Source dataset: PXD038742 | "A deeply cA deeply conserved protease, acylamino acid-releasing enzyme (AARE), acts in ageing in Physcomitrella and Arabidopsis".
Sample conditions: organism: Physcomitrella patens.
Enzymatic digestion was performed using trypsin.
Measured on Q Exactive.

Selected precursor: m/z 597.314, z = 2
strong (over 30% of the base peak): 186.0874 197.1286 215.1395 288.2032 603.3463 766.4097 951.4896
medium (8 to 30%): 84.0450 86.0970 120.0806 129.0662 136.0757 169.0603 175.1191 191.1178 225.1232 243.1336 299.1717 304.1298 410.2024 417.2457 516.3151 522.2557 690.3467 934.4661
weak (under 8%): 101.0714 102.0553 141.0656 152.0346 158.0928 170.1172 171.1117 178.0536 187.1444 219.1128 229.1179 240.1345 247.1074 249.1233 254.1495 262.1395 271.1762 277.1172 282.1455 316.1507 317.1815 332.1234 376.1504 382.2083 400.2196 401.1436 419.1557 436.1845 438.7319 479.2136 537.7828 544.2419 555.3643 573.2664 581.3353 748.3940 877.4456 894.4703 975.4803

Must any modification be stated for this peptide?
No, none to report.

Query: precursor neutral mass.
The m/z less the proton mass (1.00728), all multiplied by 2, is 1192.613 Da.

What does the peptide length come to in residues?
Residues: 10.

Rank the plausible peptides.
EIGQYSVEIR (0.99)

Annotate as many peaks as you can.
E-H2O immonium (84.0450), L/I immonium (86.0970), Q immonium (101.0714), a1 (102.0553), Y immonium (136.0757), y1-NH3 (158.0928), int(IG) (171.1117), y1 (175.1191), int(GQ) (186.0874), a2 (215.1395), b2-H2O (225.1232), int(VE) (229.1179), b2 (243.1336), y2-NH3 (271.1762), b3-H2O (282.1455), y2 (288.2032), int(IGQ) (299.1717), int(SVE) (316.1507), y3-NH3 (400.2196), b4-H2O (410.2024), y3 (417.2457), int(GQYS) (436.1845), y7-H2O++ (438.7319), int(YSVE) (479.2136), y4 (516.3151), b5-H2O (573.2664), y5 (603.3463), y6-H2O (748.3940), y6 (766.4097), y7-NH3 (877.4456), y7 (894.4703), y8-NH3 (934.4661), y8 (951.4896)

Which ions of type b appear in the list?
b2.